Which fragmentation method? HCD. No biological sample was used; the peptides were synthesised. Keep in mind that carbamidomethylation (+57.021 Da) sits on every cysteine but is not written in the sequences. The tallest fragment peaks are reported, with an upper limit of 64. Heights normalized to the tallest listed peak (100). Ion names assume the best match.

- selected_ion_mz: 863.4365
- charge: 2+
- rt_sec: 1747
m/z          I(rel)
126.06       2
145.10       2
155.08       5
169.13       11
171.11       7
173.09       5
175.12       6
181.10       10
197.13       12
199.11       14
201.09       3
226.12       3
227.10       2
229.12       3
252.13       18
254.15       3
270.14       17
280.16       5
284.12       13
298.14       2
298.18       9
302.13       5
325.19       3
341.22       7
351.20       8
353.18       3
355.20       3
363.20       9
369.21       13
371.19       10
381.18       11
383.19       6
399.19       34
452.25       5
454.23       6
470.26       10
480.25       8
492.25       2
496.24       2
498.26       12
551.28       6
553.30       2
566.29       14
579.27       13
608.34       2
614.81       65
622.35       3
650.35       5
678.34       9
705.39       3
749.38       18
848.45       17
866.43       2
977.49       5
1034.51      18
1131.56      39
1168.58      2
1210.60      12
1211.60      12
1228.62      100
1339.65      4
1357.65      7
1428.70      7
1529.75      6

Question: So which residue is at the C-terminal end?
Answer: Arginine (R).

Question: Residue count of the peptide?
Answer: 17 residues in total.

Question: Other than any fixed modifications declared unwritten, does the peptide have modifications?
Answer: The answer is no.

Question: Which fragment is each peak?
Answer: 175.12 (y1); 363.20 (y3); 492.25 (y4); 579.27 (y5); 678.34 (y6); 848.45 (y8); 1034.51 (y10); 1131.56 (y11); 566.29 (y11++); 1228.62 (y12); 614.81 (y12++); 1357.65 (y13); 1428.70 (y14); 1529.75 (y15); 197.13 (b2); 298.18 (b3); 369.21 (b4); 498.26 (b5); 749.38 (b8); 977.49 (b10); 1210.60 (y12-H2O); 1211.60 (y12-NH3); 1339.65 (y13-H2O); 280.16 (b3-H2O); 351.20 (b4-H2O); 480.25 (b5-H2O); 169.13 (a2); 341.22 (a4); 470.26 (a5); 145.10 (int(TA-CO)); 155.08 (int(PG)); 171.11 (int(VA)); 173.09 (int(TA)); 181.10 (int(PT-H2O)); 199.11 (int(PT)); 201.09 (int(AE)); 227.10 (int(EP)); 229.12 (int(EV)); 252.13 (int(PPG)); 270.14 (int(PTA)); 284.12 (int(PGE)); 298.14 (int(AEP)); 302.13 (int(TAE)); 381.18 (int(EPPG)); 383.19 (int(PGEV)); 399.19 (int(PTAE)); 454.23 (int(PGEVA)); 496.24 (int(PTAEP)); 551.28 (int(PPGEVA))

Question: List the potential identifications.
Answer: VPTAEPPGEVAVSESTR
P(correct): 0.99
Other contenders: nothing close

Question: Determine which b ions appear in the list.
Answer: b2, b3, b4, b5, b8 and b10.

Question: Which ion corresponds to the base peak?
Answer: m/z 1228.62 is due to y12, that is, the last 12 residues (PPGEVAVSESTR), charge 1+.

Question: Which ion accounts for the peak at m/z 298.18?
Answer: That's b3 at m/z 298.18, in other words the first 3 residues (VPT), charge 1+.